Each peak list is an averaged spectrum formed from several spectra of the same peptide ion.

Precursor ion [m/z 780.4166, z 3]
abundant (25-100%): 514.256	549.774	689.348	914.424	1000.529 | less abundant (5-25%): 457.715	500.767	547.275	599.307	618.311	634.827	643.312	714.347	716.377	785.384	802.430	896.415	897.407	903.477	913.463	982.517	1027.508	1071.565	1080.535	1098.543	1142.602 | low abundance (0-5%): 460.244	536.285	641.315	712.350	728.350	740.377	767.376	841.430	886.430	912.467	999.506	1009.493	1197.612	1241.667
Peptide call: WTVQQAAELAVAAPTIAASLDGR
How sure: firm
Modified residues: none
Theoretical neutral mass: 2338.2281 Da
Explained intensity: 74%
Cleavages seen: 15 of 22
Fragment matches:
ion	m/z
y10	1000.529
b8	914.424
y7	689.348
y10^2	500.767
y6	618.311
b10	1098.543
y11	1071.565
y8	802.430
y9	903.477
y12	1142.602
b9	1027.508
y5	547.275
b7	785.384
b6	714.347
y10-18	982.517
b5	643.312
b10-18	1080.535
b8-18	896.415
y11^2	536.285
y13	1241.667
y4	460.244
b9-18	1009.493
b11	1197.612
a8	886.430
b7-18	767.376
a9	999.506

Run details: Sample source (organism): Zea mays. Fragmentation method: CID.